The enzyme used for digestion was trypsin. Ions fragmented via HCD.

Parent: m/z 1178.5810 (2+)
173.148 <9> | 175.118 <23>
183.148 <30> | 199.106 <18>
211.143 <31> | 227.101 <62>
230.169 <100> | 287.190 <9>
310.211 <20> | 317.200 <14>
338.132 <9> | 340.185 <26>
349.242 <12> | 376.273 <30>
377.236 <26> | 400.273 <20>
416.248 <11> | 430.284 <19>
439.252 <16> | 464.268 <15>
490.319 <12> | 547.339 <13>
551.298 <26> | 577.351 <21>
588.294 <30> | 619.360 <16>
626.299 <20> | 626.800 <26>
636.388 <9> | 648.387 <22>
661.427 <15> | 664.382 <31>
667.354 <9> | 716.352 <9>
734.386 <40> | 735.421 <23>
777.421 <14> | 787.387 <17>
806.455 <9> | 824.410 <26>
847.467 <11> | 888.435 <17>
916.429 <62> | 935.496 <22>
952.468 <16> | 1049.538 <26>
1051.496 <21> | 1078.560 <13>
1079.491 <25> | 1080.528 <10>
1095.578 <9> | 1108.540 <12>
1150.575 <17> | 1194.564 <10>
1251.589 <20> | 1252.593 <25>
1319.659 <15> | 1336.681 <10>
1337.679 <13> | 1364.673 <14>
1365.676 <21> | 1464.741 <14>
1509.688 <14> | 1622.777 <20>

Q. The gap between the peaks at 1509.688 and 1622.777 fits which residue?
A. The two peaks differ by 113.089; this matches leucine or isoleucine (L/I), residue mass 113.084.

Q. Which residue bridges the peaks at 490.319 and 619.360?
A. Observed 129.041, residue mass 129.043, matched to glutamate (E).

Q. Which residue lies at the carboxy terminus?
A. That is arginine (R).

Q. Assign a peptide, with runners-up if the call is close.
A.
#1 [+229.1629]-FIEDLGSQEAMEGTMVTLR (99%)

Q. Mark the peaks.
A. 230.169 = intact tag, 734.386 = b4, 377.236 = b1, 175.118 = y1, 1622.777 = y15, 619.360 = b3, 1319.659 = b10, 777.421 = y7, 1509.688 = y14, 1108.540 = y10, 349.242 = a1, 490.319 = b2, 847.467 = b5